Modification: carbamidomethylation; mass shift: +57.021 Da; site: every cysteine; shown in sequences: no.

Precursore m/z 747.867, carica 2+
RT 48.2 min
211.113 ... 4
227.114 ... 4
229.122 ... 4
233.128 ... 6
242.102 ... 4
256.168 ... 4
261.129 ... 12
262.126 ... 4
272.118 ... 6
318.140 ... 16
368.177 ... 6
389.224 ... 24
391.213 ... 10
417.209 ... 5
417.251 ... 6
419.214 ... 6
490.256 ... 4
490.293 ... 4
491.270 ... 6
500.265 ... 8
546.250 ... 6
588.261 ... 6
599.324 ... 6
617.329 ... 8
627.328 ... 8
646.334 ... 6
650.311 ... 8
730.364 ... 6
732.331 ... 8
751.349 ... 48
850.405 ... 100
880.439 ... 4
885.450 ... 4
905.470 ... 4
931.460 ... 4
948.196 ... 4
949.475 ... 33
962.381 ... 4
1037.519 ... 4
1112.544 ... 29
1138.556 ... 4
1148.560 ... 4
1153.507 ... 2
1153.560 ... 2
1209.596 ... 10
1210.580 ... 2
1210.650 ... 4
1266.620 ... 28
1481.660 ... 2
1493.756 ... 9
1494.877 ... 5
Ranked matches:
  EVGPYVVTCVSER [firm]
PTMs: only the fixed ones; Molecular formula: C64H103N17O22S; Calculated monoisotopic mass: 1493.7184 Da; Bond coverage: 7 of 12; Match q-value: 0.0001; Precursor neutral mass: 1493.719 Da; Residues the ladder does not order: E1-V2, T8-C9, V10-R13
Fragment matches:
b2	229.122
y4	490.256
b5	546.250
y6	751.349
y7	850.405
y8-18	931.460
y8	949.475
y9	1112.544
y10	1209.596
y11	1266.620

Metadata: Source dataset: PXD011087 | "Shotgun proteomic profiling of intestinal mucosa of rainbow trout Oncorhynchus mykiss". Organism(s): Oncorhynchus mykiss. Conditions of this sample: material: posterior intestinal mucosa; treatment: Yersinia ruckeri biotype 1 (CSF007-82) bath exposure; time: 3 days post exposure; extract: FASP tryptic digest. Proteins were digested with trypsin. The instrument used was TripleTOF 5600.